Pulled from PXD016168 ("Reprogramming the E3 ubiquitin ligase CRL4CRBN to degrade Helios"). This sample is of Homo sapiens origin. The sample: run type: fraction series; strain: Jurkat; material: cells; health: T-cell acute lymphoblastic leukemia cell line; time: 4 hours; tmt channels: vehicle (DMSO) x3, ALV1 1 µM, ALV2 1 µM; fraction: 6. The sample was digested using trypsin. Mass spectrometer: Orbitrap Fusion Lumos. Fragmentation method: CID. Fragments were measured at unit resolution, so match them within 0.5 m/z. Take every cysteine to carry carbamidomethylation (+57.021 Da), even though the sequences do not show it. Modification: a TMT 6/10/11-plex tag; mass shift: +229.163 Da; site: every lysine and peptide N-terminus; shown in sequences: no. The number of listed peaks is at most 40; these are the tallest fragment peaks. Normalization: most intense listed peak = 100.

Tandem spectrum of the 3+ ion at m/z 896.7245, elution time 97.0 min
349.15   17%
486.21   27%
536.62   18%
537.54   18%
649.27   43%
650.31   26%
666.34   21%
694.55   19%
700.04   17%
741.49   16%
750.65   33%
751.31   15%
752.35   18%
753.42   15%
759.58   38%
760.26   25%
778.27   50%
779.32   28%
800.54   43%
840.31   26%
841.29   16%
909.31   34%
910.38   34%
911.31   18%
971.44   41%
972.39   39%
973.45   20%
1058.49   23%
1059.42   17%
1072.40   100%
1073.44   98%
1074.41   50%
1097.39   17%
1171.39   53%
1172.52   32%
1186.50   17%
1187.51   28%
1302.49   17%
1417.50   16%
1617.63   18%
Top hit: FGTMSSMSGADDTVYMEYHSSR
Certainty: very high, 99%
Other candidates: none close
PTMs: only the fixed ones | Chemical formula: C110[13C]4H171N28[15N]O40S3 | Monoisotopic mass: 2687.1505 Da | Precursor mass error: +0.4 ppm | Share of listed intensity explained: 56% | Protein match: General transcription and DNA repair factor IIH helicase/translocase subunit XPB (ERCC3, P19447) | Precursor neutral mass: 2687.152 Da | Order not fixed by the main ion series: F1-M4, G9-A10, D12-T13, S20-R22
What each peak is:
349.15   17% = y3
486.21   27% = y4
536.62   18% = y8 2+
537.54   18% = unknown
649.27   43% = y5
650.31   26% = unknown
666.34   21% = b4
694.55   19% = y11 2+
700.04   17% = b12-H2O 2+
741.49   16% = unknown
750.65   33% = unknown
751.31   15% = unknown
752.35   18% = unknown
753.42   15% = unknown
759.58   38% = b13 2+
760.26   25% = y6-H2O
778.27   50% = y6
779.32   28% = y6 iso1
800.54   43% = unknown
840.31   26% = b6
841.29   16% = b6 iso1
909.31   34% = y7
910.38   34% = unknown
911.31   18% = unknown
971.44   41% = b7
972.39   39% = unknown
973.45   20% = unknown
1058.49   23% = b8
1059.42   17% = b8 iso1
1072.40   100% = y8
1073.44   98% = unknown
1074.41   50% = unknown
1097.39   17% = b9-H2O
1171.39   53% = y9
1172.52   32% = y9 iso1
1186.50   17% = b10
1187.51   28% = unknown
1302.49   17% = unknown
1417.50   16% = unknown
1617.63   18% = unknown